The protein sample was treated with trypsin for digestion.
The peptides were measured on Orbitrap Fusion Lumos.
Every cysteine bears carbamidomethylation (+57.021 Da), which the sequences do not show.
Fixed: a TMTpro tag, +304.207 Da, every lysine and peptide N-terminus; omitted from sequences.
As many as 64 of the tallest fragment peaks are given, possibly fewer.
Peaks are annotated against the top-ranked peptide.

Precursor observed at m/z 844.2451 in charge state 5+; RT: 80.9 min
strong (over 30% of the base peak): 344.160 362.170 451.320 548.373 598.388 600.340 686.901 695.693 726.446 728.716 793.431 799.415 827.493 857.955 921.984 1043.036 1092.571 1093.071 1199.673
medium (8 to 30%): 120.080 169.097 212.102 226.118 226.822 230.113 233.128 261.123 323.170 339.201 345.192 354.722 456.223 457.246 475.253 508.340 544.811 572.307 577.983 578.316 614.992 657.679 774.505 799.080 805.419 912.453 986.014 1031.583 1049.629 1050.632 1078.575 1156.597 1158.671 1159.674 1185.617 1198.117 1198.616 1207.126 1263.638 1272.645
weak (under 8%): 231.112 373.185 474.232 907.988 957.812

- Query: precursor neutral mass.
  M = (m/z − 1.00728) × 5 = 4216.189 Da.

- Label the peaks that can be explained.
  y1 (451.32), y2 (598.39), y3 (726.45), y4 (827.49), y6 (1031.58), y8 (1199.67), y8++ (600.34), b6++ (544.81), b11++ (793.43), b12++ (857.96), b12+++ (572.31), b13++ (921.98), b13+++ (614.99), b14++ (986.01), b14+++ (657.68), b15++ (1043.04), b15+++ (695.69), b16++ (1092.57), b16+++ (728.72), b17++ (1156.60), b18++ (1207.13), b19++ (1272.65), b18-H2O++ (1198.12), b18-NH3++ (1198.62), b19-H2O++ (1263.64), internal-PA (169.10), internal-QT-H2O (212.10), internal-PAG (226.12), internal-QT (230.11), internal-PY-CO (233.13), internal-PY (261.12), internal-LPAG (339.20), internal-PYT-H2O (344.16), internal-PYT (362.17), internal-PAGF (373.19), internal-PAGFT (474.23), internal-PYTL (475.25), imm. F (120.08), b16++ M+1 (1093.07)

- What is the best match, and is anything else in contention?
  {"YVEVHRPLSAEEQQNVQTMPYTLPAGFTQFK": 0.99}